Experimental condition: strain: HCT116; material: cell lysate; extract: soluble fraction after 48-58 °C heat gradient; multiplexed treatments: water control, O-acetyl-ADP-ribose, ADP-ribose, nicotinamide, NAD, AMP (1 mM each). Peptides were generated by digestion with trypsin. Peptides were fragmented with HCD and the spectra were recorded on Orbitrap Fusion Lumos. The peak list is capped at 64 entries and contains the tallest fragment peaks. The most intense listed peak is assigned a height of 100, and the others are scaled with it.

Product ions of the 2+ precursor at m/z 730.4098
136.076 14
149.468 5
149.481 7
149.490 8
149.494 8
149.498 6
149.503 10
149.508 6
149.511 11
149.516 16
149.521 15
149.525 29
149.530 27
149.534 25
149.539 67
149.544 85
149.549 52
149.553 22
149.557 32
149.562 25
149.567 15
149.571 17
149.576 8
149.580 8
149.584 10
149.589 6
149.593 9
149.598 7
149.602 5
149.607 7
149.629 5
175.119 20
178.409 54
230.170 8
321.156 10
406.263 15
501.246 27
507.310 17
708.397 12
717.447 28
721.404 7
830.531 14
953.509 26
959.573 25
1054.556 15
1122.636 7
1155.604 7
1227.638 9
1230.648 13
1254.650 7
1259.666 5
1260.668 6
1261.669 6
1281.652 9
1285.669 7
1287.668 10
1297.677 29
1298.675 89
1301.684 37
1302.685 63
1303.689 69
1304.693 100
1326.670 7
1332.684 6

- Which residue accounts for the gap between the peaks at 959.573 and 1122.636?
  The interval measures 163.063 and matches tyrosine (Y), residue mass 163.063.

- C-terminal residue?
  R, arginine.

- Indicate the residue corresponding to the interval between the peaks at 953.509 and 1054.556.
  For a gap of 101.047, the match is threonine (T), with residue mass 101.048.

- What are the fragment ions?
  y1 +R (175.119), y3 +YY (501.246), y7 (953.509), y8 +T (1054.556), b1 +[+304.2071]-T (406.263), b2 +T (507.310), b4 +PL (717.447), b5 +I (830.531), b6 +E (959.573), b7 +Y (1122.636), y2-17 (321.156), prec-18^2 (721.404), imm. Y (136.076)

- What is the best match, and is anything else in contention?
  {"[+304.2071]-TTPLIEYYR": "almost certain"}

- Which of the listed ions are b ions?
  b1, b2, b4, b5, b6 and b7.

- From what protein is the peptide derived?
  Adenylate kinase 2, mitochondrial (AK2, P54819), residues 194 to 202.